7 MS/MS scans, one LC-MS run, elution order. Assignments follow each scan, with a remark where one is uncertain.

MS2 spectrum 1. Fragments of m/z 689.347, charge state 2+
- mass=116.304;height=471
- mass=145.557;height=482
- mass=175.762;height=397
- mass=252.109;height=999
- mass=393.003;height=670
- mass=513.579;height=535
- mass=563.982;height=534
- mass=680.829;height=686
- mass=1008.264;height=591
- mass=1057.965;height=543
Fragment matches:
252.109 b2
680.829 parent-NH3(2+)
Top hit: NHADSLVHQTQK
Confidence in the match: low

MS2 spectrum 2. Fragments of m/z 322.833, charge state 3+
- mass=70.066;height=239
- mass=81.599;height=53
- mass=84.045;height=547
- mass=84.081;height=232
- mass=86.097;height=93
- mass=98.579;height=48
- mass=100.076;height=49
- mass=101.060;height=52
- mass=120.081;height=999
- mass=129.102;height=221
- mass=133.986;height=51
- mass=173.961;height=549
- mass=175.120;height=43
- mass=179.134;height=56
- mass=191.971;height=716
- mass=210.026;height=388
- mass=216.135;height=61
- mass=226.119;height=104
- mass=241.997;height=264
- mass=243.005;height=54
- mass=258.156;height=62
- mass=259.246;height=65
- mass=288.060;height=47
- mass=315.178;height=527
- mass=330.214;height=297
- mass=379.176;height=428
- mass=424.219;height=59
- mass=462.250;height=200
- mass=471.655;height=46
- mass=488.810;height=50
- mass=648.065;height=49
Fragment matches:
175.120 y1
379.176 y3
216.135 b2
258.156 y2-CH4SO
315.178 y3-CH4SO
462.250 y4-CH4SO
424.219 b4-NH3
70.066 imm P
84.045 imm Q-NH3
84.081 imm K-NH3
120.081 imm F
Top hit: KSPQFGM[+15.9949]R
Confidence in the match: fairly high

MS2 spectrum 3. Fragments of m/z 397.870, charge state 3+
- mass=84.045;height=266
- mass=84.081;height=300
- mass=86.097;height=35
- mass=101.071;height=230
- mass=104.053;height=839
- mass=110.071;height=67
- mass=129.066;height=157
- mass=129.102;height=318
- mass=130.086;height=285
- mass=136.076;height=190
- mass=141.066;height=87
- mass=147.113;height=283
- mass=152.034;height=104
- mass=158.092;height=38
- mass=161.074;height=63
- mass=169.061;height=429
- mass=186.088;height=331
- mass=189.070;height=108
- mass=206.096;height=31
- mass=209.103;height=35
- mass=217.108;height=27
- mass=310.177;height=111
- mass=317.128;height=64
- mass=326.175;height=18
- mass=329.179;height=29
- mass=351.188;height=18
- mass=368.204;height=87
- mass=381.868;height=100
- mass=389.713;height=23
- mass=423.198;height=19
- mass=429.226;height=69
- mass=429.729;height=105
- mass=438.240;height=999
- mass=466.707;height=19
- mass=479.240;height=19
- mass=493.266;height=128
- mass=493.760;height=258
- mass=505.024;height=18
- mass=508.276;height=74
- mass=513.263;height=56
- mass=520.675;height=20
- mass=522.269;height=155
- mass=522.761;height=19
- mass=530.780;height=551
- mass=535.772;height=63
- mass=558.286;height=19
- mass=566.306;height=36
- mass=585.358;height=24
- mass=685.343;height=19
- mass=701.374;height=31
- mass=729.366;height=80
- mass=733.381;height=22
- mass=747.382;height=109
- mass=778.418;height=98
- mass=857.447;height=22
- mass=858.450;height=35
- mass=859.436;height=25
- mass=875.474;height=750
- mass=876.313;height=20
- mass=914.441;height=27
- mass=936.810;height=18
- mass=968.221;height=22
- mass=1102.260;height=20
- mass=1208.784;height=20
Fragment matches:
147.113 y1
310.177 y2
508.276 y4
778.418 y6
389.713 y6(2+)
875.474 y7
438.240 y7(2+)
530.780 y9(2+)
189.070 b2
317.128 b3
129.102 y1-H2O
130.086 y1-NH3
858.450 y7-NH3
429.729 y7-NH3(2+)
493.266 y8-H2O(2+)
493.760 y8-NH3(2+)
522.269 y9-NH3(2+)
161.074 a2
158.092 int(GQ-CO)
186.088 int(GQ)
368.204 int(PNR)
566.306 int(PNRPT)
729.366 int(PNRPTY)
84.045 imm Q-NH3
84.081 imm K-NH3
101.071 imm Q
104.053 imm M
136.076 imm Y
Top hit: MGQPNRPTYK
Confidence in the match: high

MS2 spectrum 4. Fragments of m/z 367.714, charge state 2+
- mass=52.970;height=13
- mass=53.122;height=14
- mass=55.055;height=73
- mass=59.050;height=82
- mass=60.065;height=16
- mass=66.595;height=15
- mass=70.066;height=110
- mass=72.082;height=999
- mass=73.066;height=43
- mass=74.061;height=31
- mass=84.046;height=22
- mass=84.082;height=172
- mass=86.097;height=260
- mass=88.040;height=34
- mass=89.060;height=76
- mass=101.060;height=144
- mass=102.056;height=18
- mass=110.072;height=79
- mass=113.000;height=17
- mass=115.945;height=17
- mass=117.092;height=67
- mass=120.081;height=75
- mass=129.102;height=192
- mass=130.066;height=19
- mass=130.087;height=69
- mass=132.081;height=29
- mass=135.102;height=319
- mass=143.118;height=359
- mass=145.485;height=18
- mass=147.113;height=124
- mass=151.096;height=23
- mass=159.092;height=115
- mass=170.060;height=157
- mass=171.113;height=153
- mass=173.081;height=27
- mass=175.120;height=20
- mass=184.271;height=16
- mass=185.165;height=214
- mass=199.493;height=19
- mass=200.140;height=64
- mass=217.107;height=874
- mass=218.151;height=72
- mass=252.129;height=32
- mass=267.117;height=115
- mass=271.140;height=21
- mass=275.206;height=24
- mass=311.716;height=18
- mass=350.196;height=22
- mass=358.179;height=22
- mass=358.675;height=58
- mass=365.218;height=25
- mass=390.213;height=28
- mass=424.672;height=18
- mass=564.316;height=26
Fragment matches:
147.113 y1
218.151 y2
365.218 y3
564.316 y6
171.113 b2
129.102 y1-H2O
130.087 y1-NH3
200.140 y2-H2O
143.118 a2
271.140 int(AAGA)
72.082 imm V
84.082 imm K-NH3
120.081 imm F
Top hit: VAAGAFAK
Confidence in the match: fairly high

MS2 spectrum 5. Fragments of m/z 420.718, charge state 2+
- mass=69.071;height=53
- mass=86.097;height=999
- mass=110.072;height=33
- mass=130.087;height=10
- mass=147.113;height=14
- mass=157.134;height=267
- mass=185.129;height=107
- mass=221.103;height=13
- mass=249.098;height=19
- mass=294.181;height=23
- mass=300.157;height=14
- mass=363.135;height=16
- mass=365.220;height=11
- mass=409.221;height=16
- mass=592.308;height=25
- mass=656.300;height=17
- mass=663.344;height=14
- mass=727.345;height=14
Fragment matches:
147.113 y1
294.181 y2
365.220 y3
727.345 y7
185.129 b2
130.087 y1-NH3
592.308 y6-CH4SO
663.344 y7-CH4SO
157.134 a2
363.135 int(AGSM[+15.9949])
86.097 imm L/I
Top hit: IAGSM[+15.9949]AFK
Confidence in the match: high

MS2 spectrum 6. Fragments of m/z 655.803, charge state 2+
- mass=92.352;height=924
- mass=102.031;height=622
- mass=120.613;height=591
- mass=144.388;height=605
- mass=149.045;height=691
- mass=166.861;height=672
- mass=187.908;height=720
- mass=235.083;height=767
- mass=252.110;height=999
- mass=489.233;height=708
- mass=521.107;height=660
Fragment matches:
252.110 b2
235.083 b2-NH3
Top hit: NHLMC[+57.0215]EEIHK
Confidence in the match: low

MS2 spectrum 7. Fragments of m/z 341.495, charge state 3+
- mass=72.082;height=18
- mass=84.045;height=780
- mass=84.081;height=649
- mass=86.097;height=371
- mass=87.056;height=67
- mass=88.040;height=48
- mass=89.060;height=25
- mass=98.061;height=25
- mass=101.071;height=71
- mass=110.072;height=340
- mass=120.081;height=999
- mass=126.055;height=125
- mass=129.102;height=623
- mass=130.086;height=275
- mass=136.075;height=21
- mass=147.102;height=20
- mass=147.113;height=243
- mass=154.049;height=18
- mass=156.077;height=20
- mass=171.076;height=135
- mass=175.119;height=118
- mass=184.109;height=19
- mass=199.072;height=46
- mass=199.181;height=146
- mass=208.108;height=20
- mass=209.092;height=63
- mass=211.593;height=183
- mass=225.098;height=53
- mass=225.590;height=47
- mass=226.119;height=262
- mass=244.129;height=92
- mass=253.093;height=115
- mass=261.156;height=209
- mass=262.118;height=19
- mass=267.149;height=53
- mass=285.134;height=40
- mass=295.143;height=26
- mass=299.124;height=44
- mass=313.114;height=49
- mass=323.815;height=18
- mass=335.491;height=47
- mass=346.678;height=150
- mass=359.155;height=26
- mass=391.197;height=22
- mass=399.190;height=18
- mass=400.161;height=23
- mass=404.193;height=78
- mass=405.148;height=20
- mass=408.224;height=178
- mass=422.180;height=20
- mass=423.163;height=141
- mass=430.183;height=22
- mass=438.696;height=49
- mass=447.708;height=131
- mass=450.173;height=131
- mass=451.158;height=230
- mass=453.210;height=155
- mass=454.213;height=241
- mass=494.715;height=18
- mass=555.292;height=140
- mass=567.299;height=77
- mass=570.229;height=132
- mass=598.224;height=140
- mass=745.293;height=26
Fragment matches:
147.113 y1
261.156 y2
408.224 y3
555.292 y4
346.678 y5(2+)
404.193 y6(2+)
447.708 y7(2+)
129.102 y1-H2O
130.086 y1-NH3
244.129 y2-NH3
391.197 y3-NH3
199.072 b2-NH3
313.114 b3-H2O
450.173 b4-H2O
451.158 b4-NH3
225.590 b4-H2O(2+)
598.224 b5-NH3
299.124 b5-H2O(2+)
745.293 b6-NH3
101.071 a1
335.491 parent-H2O(3+)
225.098 int(DH-CO)
253.093 int(DH)
262.118 int(FN)
267.149 int(FF-CO)
285.134 int(HF)
295.143 int(FF)
400.161 int(DHF)
84.045 imm Q-NH3
84.081 imm K-NH3
87.056 imm N
88.040 imm D
110.072 imm H
120.081 imm F
Top hit: QSDHFFNK
Confidence in the match: high

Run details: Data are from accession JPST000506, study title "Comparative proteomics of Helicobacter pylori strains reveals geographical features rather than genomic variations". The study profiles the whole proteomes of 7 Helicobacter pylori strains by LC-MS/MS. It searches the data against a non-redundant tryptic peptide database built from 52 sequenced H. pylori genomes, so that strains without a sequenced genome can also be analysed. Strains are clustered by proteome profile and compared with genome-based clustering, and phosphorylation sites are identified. Conditions of this sample: organism: Helicobacter pylori. The proteins were cleaved with trypsin.